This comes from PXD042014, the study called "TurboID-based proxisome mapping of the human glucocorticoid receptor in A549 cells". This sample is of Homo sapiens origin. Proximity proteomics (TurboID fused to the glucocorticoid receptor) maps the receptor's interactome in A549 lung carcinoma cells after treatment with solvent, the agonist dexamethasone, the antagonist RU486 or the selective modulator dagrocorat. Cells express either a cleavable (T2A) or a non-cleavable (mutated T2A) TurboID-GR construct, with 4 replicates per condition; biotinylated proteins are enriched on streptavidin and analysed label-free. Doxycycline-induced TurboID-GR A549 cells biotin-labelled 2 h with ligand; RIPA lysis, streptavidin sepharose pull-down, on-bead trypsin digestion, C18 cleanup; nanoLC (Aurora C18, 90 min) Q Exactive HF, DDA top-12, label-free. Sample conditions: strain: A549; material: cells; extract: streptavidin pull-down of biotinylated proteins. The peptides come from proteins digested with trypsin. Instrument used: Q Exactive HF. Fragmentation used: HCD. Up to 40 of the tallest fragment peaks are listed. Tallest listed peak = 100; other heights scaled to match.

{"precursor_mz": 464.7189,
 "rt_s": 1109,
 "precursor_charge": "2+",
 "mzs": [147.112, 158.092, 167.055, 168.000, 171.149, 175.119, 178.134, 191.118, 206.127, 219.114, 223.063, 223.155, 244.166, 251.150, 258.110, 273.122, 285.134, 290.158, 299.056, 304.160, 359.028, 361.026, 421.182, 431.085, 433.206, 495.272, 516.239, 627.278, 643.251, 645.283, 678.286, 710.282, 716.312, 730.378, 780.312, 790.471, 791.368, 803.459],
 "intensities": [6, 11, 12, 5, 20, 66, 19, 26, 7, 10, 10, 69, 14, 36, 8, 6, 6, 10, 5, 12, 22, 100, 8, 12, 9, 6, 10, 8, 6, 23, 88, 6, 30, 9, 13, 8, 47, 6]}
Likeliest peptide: HLGAEMDR, 0.95
Modifications: none | Formula: C37H61N13O13S | Calculated mass: 927.4233 Da | Precursor mass error: -0.0 ppm | Bond coverage: 4 of 7 | Protein match: Histone-lysine N-methyltransferase 2C (KMT2C, Q8NEZ4) | Position in protein: 519-526 | Protein's organism: Homo sapiens | Order taken from the database: G3-E5, M6-D7
Fragment assignments: 158.09 is y_1-NH3 | 175.12 is y_1 | 223.16 is a_2 | 251.15 is b_2 | 258.11 is int. GAE | 273.12 is y_2-NH3 | 290.16 is b_3-H2O | 421.18 is y_3 | 678.29 is y_6 | 791.37 is y_7